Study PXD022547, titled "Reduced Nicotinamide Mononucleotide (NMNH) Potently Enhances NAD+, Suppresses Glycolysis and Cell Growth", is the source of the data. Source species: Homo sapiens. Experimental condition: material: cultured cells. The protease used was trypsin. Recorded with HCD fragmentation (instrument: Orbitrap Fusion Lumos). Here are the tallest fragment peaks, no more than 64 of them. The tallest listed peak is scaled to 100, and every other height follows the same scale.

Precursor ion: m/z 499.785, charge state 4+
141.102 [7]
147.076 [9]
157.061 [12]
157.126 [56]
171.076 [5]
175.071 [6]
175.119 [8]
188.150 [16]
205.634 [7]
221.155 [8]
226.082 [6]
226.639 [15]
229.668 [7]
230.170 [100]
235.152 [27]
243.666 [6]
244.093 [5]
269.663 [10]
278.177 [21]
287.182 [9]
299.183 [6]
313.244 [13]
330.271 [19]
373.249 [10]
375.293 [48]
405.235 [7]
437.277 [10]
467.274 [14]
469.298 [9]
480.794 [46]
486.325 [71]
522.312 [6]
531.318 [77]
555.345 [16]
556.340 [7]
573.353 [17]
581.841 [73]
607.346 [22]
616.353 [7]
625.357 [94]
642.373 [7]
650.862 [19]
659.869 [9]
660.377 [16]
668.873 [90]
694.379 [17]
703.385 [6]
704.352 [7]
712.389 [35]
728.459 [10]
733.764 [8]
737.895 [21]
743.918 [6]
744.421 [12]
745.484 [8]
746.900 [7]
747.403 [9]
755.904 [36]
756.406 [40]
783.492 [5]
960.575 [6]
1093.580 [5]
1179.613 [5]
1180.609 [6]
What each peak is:
175.119	y1+ +R
745.484	y5+
373.249	y5++
437.277	y6++ +Q
960.575	y7+ +S
480.794	y7++
531.318	y8++ +T
581.841	y9++ +T
625.357	y10++ +S
668.873	y11++ +S
712.389	y12++ +S
755.904	y13++ +S
486.325	b2+ +K[+229.1629]Q
243.666	b2++
573.353	b3+ +S
287.182	b3++
728.459	y5-NH3+
522.312	y8-H2O++
616.353	y10-H2O++
659.869	y11-H2O++
703.385	y12-H2O++
746.900	y13-H2O++
469.298	b2-NH3+
235.152	b2-NH3++
555.345	b3-H2O+
278.177	b3-H2O++
642.373	b4-H2O+
330.271	a1+
147.076	internal-SS-CO
157.061	internal-SS-H2O
175.071	internal-SS
230.170	cleaved tag
747.403	y13-H2O++ 13C
756.406	y13++ 13C
Sequence: K[+229.1629]QSSSSTTSQGGVK[+229.1629]R
Estimated confidence: near certain
PTMs: a TMT 6/10/11-plex tag on K1 and a TMT 6/10/11-plex tag on K14
Calculated monoisotopic mass: 1995.1115 Da
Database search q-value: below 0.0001
Measured neutral mass: 1995.111 Da
Order not shown by the fragments: K1-Q2, G11-K14